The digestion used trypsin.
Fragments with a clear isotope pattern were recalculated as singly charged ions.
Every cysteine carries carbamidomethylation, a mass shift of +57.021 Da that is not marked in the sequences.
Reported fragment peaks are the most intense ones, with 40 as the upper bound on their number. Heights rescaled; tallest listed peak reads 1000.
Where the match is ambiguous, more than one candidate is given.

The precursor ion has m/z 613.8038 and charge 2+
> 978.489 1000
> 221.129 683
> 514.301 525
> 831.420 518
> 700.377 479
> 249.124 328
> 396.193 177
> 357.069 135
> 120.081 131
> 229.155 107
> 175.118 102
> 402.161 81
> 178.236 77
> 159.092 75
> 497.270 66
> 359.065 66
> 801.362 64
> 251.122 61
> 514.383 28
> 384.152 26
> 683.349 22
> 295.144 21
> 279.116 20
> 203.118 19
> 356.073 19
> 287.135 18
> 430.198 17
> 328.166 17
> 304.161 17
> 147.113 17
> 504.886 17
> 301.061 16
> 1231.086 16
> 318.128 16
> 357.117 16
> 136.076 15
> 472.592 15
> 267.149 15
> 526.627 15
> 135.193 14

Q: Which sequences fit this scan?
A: TFFMWPIER
How sure: 0.99

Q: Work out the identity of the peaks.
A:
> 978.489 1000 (y7)
> 221.129 683 (a2)
> 514.301 525 (y4)
> 831.420 518 (y6)
> 700.377 479 (y5)
> 249.124 328 (b2)
> 396.193 177 (b3)
> 357.069 135 (unknown)
> 120.081 131 (imm F)
> 229.155 107 (unknown)
> 175.118 102 (y1)
> 402.161 81 (unknown)
> 178.236 77 (unknown)
> 159.092 75 (imm W)
> 497.270 66 (y4-NH3)
> 359.065 66 (unknown)
> 801.362 64 (unknown)
> 251.122 61 (int FM-CO)
> 514.383 28 (unknown)
> 384.152 26 (unknown)
> 683.349 22 (y5-NH3)
> 295.144 21 (int FF)
> 279.116 20 (int FM)
> 203.118 19 (unknown)
> 356.073 19 (unknown)
> 287.135 18 (y2-NH3)
> 430.198 17 (unknown)
> 328.166 17 (unknown)
> 304.161 17 (y2)
> 147.113 17 (unknown)
> 504.886 17 (unknown)
> 301.061 16 (unknown)
> 1231.086 16 (unknown)
> 318.128 16 (int MW)
> 357.117 16 (unknown)
> 136.076 15 (unknown)
> 472.592 15 (unknown)
> 267.149 15 (int FF-CO)
> 526.627 15 (unknown)
> 135.193 14 (unknown)

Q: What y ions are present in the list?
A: y1, y2, y4, y5, y6 and y7.